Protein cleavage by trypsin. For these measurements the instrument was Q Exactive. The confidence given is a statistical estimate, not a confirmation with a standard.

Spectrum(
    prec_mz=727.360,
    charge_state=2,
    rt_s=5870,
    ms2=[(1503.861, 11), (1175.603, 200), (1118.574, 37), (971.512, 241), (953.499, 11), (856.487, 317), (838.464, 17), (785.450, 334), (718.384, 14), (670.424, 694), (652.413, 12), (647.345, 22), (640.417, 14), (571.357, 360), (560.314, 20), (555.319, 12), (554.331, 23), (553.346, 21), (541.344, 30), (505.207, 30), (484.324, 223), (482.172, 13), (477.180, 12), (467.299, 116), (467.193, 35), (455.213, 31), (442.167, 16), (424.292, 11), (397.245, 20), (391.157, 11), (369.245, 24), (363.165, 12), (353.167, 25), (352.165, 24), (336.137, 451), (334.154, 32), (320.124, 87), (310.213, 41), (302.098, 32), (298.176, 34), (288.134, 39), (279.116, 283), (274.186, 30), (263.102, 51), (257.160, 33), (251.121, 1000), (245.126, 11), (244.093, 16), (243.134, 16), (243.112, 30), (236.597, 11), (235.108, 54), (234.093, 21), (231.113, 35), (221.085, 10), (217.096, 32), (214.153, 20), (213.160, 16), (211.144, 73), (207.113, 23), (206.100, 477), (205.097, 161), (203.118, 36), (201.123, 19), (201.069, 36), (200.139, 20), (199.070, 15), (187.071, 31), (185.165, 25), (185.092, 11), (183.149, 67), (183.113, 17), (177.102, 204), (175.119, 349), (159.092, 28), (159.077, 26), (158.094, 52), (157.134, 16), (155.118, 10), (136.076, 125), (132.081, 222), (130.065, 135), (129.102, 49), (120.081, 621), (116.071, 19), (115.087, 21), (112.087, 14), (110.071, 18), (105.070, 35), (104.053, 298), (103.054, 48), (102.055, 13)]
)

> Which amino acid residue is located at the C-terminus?
That is arginine (R).

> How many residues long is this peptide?
13 residues.

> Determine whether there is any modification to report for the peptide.
None.

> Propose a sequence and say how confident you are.
- MFGFDADVSPLVR (0.99)

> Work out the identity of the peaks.
ion	m/z
y1	175.119
y2	274.186
y4	484.324
y5	571.357
y6	670.424
y7	785.450
y8	856.487
y9	971.512
y10	1118.574
y11	1175.603
b2	279.116
b3	336.137
y1-NH3	158.094
y2-NH3	257.160
y4-NH3	467.299
y5-H2O	553.346
y5-NH3	554.331
y6-H2O	652.413
y9-H2O	953.499
a2	251.121
int(DA-CO)	159.077
int(FG-CO)	177.102
int(PL-CO)	183.149
int(SP)	185.092
int(LV-CO)	185.165
int(DA)	187.071
int(FG)	205.097
int(PL)	211.144
int(LV)	213.160
int(FD-CO)	235.108
int(FD)	263.102
int(SPL)	298.176
int(DAD)	302.098
int(PLV)	310.213
int(GFD)	320.124
int(FGF)	352.165
int(VSPL)	397.245
int(FGFD)	467.193
imm(M)	104.053
imm(R-NH3)	112.087
imm(F)	120.081

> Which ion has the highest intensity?
m/z 251.121 = a2; the first 2 residues (MF), charge 1+, minus CO.

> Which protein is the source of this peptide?
Cell division protein FtsZ (ftsZ, A0A0B6ASC2), residues 1 to 13.

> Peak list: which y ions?
y1, y2, y4, y5, y6, y7, y8, y9, y10 and y11.